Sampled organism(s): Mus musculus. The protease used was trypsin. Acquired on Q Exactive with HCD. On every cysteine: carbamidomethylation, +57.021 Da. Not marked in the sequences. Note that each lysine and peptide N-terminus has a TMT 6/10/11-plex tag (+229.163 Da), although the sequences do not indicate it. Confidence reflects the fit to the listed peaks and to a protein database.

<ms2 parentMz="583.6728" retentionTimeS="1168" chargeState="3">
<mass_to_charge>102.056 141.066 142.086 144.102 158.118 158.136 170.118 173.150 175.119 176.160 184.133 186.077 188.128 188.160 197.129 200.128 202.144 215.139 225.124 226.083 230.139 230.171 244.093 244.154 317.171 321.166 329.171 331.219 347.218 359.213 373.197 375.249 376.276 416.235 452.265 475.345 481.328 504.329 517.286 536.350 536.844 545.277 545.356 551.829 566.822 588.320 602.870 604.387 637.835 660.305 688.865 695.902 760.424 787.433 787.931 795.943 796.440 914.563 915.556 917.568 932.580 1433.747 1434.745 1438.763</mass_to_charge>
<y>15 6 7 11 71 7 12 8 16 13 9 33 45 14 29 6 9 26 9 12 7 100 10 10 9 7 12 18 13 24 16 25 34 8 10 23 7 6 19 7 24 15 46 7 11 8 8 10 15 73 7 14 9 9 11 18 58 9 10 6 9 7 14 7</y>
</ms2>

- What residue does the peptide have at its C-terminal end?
  Lysine [K].

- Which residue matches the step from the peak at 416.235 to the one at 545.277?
  Gap of 129.042 observed, consistent with residue mass 129.043 for glutamate (E).

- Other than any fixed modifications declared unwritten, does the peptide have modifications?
  Modifications to report: none.

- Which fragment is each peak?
  y1 376.276; y2 475.345; y3 604.387; y4^2 481.328; y5^2 545.356; y6^2 602.870; y8^2 695.902; b1 359.213; b2 416.235; b3 545.277; b4 660.305; b7^2 637.835; y5-H2O^2 536.350; y5-NH3^2 536.844; a1 331.219; a3 517.286; imm E 102.056; cleaved tag 230.171

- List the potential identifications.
  EGEDQKEVK
Conf.: 99%
Other possibilities: nothing close

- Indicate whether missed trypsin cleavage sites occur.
  The enzyme failed to cut after K6, giving a count of 1.

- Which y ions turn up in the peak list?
  y1, y2, y3, y4, y5, y6 and y8.